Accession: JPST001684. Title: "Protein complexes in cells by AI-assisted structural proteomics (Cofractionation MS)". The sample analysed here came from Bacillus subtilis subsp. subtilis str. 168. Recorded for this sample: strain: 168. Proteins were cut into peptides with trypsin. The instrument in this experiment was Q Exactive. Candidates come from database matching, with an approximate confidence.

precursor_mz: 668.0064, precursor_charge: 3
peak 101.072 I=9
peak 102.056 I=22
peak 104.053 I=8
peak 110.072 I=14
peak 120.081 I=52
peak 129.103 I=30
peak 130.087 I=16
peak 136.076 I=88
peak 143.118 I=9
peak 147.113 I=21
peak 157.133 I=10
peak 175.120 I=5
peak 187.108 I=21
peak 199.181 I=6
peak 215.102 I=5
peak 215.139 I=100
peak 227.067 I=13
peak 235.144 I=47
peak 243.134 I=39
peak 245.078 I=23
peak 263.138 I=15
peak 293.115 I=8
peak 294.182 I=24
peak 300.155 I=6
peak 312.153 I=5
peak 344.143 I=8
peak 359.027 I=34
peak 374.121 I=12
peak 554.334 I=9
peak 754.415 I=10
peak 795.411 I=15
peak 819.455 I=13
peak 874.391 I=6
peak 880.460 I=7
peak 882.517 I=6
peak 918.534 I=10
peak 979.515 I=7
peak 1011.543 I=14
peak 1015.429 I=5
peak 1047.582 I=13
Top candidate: LEYVEDEIEKAEFLFK (confidence 90%)
Modifications: none
Precursor error: -0.5 ppm
Matched intensity: 73%
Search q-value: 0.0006
Protein match: Response regulator aspartate phosphatase J (rapJ, O34327)
Location: 129-144
Organism: Bacillus subtilis
Precursor neutral mass: 2000.997 Da
Order not fixed by the main ion series: L1-E2, Y3-I8, A11-E12, F13-L14
Marked peaks: 102.056 is E immonium, 120.081 is F immonium, 129.103 is y1-H2O, 130.087 is y1-NH3, 136.076 is Y immonium, 147.113 is y1, 215.139 is a2, 227.067 is internal-ED-H2O, 235.144 is internal-YV-CO, 243.134 is b2, 245.078 is internal-ED, 263.138 is internal-YV, 293.115 is internal-EY, 294.182 is y2, 344.143 is internal-VED, 374.121 is internal-EDE, 554.334 is y4, 754.415 is y6, 882.517 is y7, 1011.543 is y8